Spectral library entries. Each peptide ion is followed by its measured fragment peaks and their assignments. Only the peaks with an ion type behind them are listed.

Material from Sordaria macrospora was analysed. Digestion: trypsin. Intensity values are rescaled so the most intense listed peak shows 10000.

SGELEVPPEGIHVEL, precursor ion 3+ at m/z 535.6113
893.4753 (10000)[y8] 243.1338 (8174)[y2-H2O] 274.1030 (6362)[b3] 990.5219 (6250)[y9] 631.3196 (5298)[internal PPEGIH] 516.2301 (5181)[b5]
633.3386 (3569)[internal PEGIHV] 615.2994 (2876)[b6] 497.2723 (2617)[y4] 229.1183 (2537)[internal EV] 495.7691 (2495)[y9++] 498.2147 (2465)[b5-H2O]
387.1854 (2360)[b4] 145.0609 (2220)[b2] 237.1344 (2125)[internal HV] 197.1282 (1771)[internal VP] 308.1714 (1691)[internal GIH] 494.2607 (1620)[internal PPEGI]
667.3742 (1543)[y6] 187.0710 (1528)[internal GE] 201.1232 (1395)[internal EV-CO] 796.4125 (1230)[y7] 300.1558 (1150)[internal GEL] 597.2886 (1092)[b6-H2O]
132.1017 (1061)[y1] 875.4586 (959)[y8-H2O]
Confidence: 99%

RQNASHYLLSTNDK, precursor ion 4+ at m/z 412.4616
694.3384 (10000)[b6] 857.3940 (6743)[b7] 136.0758 (3262)[immonium Y] 564.2622 (2800)[y5] 970.4839 (2634)[b8] 829.4056 (2036)[a7]
477.2318 (1949)[y4] 557.2791 (1637)[b5] 399.2099 (1438)[b3] 376.1827 (1366)[y3] 262.1397 (1245)[y2] 840.3737 (942)[b7-NH3]
339.1609 (826)[b6-NH3++] 942.4917 (798)[a8] 338.6681 (638)[b6-H2O++] 147.1130 (623)[y1] 129.1022 (601)[y1-H2O] 359.1553 (579)[y3-NH3]
285.1671 (569)[b2] 677.3156 (510)[b6-NH3] 130.0866 (462)[y1-NH3] 539.2687 (372)[b5-H2O] 225.0978 (351)[internal SH] 388.1617 (305)[internal SHY]
470.2444 (302)[b4] 249.1590 (244)[internal YL-CO] 189.0864 (231)[internal ST] 546.2500 (196)[y5-H2O] 666.3412 (191)[a6] 331.1228 (142)[internal TND]
277.1533 (132)[internal YL]
Confidence: 99%